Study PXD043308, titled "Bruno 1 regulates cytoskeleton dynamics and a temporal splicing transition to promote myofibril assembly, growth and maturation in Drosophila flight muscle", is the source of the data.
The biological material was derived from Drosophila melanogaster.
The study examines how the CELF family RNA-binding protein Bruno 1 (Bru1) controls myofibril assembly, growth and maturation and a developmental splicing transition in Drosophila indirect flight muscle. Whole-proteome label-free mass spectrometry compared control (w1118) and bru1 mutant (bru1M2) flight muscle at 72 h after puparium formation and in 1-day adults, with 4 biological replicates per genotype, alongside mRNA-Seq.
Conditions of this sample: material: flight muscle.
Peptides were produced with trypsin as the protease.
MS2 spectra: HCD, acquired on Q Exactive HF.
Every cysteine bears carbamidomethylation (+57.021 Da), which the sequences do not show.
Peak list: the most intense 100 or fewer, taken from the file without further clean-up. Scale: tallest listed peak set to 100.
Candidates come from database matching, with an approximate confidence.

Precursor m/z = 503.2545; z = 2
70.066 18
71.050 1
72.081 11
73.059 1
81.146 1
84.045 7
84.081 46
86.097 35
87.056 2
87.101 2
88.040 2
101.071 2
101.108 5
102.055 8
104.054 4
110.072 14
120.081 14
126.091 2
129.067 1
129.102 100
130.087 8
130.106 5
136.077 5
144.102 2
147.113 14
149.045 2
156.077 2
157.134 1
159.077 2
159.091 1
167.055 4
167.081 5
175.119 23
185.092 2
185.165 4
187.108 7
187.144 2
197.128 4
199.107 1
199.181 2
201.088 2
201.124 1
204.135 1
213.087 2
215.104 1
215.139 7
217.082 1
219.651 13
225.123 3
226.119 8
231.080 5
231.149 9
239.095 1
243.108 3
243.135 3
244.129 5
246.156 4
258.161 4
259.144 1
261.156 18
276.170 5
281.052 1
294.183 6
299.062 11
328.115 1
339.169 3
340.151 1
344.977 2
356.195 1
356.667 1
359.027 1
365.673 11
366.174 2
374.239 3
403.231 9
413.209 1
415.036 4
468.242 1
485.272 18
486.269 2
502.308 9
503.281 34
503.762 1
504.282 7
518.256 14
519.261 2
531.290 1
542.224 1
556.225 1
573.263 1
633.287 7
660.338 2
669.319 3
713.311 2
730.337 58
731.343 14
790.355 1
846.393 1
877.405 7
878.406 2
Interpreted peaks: [(175.119, "y_1 +R"), (403.231, "y_3 +LD"), (518.256, "y_4 +D"), (633.287, "y_5 +D"), (730.337, "y_6 +P"), (365.673, "y_6++"), (877.405, "y_7 +F"), (276.170, "b_2 +KF"), (713.311, "y_6-NH3"), (356.667, "y_6-H2O++"), (258.161, "b_2-H2O"), (259.144, "b_2-NH3"), (356.195, "b_3-NH3"), (101.108, "a_1"), (328.115, "internal-PDD"), (556.225, "internal-PDDLD"), (70.066, "Imm-P"), (84.081, "Imm-K-NH3"), (86.097, "Imm-L/I"), (88.040, "Imm-D"), (120.081, "Imm-F"), (87.101, "Imm-L/I isotope"), (366.174, "y_6++ isotope"), (519.261, "y_4 isotope"), (731.343, "y_6 isotope"), (878.406, "y_7 isotope")]
Rank 1: KFPDDLDR (almost certain, 99%)
Modifications: none; Formula: C44H68N12O15; Precursor error: +1.7 ppm; Intensity explained: 40%; Precursor neutral mass: 1004.494 Da